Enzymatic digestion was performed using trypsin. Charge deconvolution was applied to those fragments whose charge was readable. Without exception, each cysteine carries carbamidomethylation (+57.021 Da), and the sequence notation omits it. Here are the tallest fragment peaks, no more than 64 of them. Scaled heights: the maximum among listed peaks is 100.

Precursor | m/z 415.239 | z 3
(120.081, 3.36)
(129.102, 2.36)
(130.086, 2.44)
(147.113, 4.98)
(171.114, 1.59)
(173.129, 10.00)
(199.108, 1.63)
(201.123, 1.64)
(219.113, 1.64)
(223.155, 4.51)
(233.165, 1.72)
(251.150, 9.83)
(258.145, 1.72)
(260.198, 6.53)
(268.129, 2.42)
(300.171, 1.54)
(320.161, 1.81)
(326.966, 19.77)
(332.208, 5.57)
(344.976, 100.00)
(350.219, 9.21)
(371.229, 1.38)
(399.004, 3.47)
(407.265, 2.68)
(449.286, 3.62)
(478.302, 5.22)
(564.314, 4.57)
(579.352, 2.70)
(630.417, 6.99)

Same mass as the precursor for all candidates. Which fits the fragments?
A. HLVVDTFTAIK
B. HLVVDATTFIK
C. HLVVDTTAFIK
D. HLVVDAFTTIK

C, HLVVDTTAFIK. Matched b and y ions: 7 for A, 7 for B, 9 for C and 6 for D.

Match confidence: high
Peak assignments: [(147.11, "y1"), (260.20, "y2"), (407.27, "y3"), (478.30, "y4"), (579.35, "y5"), (251.15, "b2"), (350.22, "b3"), (449.29, "b4"), (564.31, "b5"), (129.10, "y1-H2O"), (130.09, "y1-NH3"), (332.21, "b3-H2O"), (223.16, "a2"), (320.16, "internal-TAF"), (120.08, "imm(F)")]